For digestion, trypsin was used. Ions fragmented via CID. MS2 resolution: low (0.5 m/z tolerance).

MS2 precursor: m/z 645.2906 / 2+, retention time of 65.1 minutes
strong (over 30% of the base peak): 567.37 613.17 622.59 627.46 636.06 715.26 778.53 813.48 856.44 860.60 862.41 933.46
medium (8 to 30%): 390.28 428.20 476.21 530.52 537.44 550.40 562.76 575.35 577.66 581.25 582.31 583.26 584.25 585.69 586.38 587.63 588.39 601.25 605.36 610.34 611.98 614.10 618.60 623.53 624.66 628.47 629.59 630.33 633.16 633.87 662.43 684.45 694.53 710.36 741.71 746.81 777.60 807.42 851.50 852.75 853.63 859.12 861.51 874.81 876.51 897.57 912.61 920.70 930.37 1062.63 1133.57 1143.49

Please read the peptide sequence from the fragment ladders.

For the precursor at m/z 645.2906 in charge state 2+, the neutral mass is 1288.567 Da.

Starting from water plus a proton (19.018), the y series reads from the C-terminus:
y ion 586.38: +567.36 = a gap that this step does not resolve
y ion 715.26: +128.88 = E
y ion 862.41: +147.15 = F
y ion 933.46: +71.05 = A
y ion 1062.63: +129.17 = E
y ion 1133.57: +70.94 = A
The last y ion falls 156.00 short of MH+, which corresponds to a gap that fits R, or G + V (order open)

b series, N-terminal residue first, counted from a proton (1.007):
b ion 428.20: +427.19 = a gap that this step does not resolve
b ion 575.35: +147.15 = F
b ion 851.50: +276.15 = a gap that fits E + F, or E + M(+15.99), or L/I + Y (order open)
b ion 1143.49: +291.99 = a gap that fits E + Y (order open)
Delta (MH+ - H2O - last b): 128.07 = K/Q

Between the cleavages of b 851.50 and y 586.38, by the precursor mass: 147.30 = a gap consistent with F, or M(+15.99)

Together the steps give <156.00>AEAFE<147.30><291.99>(K/Q), with each open stretch written as its mass.

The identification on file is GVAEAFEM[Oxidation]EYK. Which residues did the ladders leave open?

156.00 = GV (calculated 156.090)
147.30 = M[Oxidation] (calculated 147.035)
291.99 = EY (calculated 292.106)
The whole peptide comes to 1288.565 Da, against 1288.567 measured.

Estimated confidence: almost certain
Annotated peaks:
428.20: b5
567.37: y9 2+
575.35: b6
586.38: y4
636.06: precursor-H2O 2+
715.26: y5
851.50: b8
862.41: y6
933.46: y7
1062.63: y8
1133.57: y9
1143.49: b10